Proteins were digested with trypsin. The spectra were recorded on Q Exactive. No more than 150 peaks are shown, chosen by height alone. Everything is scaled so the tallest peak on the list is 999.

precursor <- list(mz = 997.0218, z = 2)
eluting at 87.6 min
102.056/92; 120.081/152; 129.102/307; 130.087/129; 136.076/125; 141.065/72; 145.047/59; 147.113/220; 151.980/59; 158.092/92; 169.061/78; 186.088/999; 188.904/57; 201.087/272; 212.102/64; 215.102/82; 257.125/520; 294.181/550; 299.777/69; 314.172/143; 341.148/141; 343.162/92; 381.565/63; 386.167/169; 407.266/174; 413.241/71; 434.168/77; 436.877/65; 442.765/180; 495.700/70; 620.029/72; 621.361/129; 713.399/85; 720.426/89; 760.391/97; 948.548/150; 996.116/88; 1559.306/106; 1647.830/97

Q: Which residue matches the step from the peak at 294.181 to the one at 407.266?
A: The step is 113.085; leucine or isoleucine (L/I) has residue mass 113.084 and matches it.

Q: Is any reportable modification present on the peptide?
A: No.

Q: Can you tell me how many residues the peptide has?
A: 18 residues long.

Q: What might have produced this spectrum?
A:
1. ANAELNDFGIEVVDVIFK - confident

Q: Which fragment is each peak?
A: 102.056 [imm(E)]; 120.081 [imm(F)]; 129.102 [y1-18]; 130.087 [y1-17]; 147.113 [y1]; 158.092 [a2]; 169.061 [b2-17]; 186.088 [b2]; 201.087 [internal AE]; 215.102 [internal VD]; 257.125 [b3]; 294.181 [y2]; 314.172 [internal AEL]; 343.162 [internal LND]; 386.167 [b4]; 407.266 [y3]; 413.241 [internal VVDV]; 434.168 [internal NDFG]; 621.361 [y5]; 720.426 [y6]; 948.548 [y8]

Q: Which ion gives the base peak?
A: m/z 186.088 is labelled b2, which refers to the first 2 residues (AN), charge 1+.

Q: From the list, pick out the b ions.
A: b2, b3 and b4.

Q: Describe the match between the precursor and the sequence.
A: Theory gives m/z 997.0175; the error is then +4.3 ppm.

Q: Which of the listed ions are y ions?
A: y1, y2, y3, y5, y6 and y8.